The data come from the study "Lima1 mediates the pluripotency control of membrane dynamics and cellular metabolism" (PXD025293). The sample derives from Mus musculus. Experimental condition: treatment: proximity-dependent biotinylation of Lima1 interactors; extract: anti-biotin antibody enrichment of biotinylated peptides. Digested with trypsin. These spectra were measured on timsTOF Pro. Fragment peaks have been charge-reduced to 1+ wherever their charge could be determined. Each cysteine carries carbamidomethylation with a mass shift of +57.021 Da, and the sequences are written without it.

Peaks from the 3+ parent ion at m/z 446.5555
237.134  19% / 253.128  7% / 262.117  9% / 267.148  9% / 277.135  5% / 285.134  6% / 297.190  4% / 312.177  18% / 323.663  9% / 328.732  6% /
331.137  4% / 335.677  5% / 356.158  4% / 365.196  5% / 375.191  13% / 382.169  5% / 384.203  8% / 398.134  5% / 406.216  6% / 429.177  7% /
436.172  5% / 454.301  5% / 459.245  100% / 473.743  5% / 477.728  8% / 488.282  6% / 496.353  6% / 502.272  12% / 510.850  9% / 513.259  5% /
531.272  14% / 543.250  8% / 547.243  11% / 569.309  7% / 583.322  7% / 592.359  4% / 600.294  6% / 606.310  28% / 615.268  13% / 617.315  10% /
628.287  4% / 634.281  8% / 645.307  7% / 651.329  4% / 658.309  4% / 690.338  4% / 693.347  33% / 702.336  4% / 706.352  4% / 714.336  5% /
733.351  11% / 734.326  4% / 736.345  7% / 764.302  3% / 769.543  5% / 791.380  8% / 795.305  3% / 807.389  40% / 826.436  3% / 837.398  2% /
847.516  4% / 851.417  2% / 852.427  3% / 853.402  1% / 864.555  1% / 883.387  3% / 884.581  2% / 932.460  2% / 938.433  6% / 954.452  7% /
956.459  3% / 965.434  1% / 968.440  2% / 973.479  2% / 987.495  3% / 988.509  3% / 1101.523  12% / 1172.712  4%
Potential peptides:
#1 VHFFNSFFHR (prob. 0.99)
Mass error: -1.4 ppm
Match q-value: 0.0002
Source protein: Sentrin-specific protease 5 (Senp5, Q6NXL6)
Order taken from the database: V1-H2, H9-R10
Annotated peaks:
  237.134 b2
  262.117 int FN
  285.134 int HF
  312.177 y2
  384.203 b3
  459.245 y3
  477.728 y7++
  513.259 b4-H2O
  531.272 b4
  606.310 y4
  617.315 a5
  628.287 b5-NH3
  645.307 b5
  693.347 y5
  714.336 b6-H2O
  807.389 y6
  954.452 y7
  1101.523 y8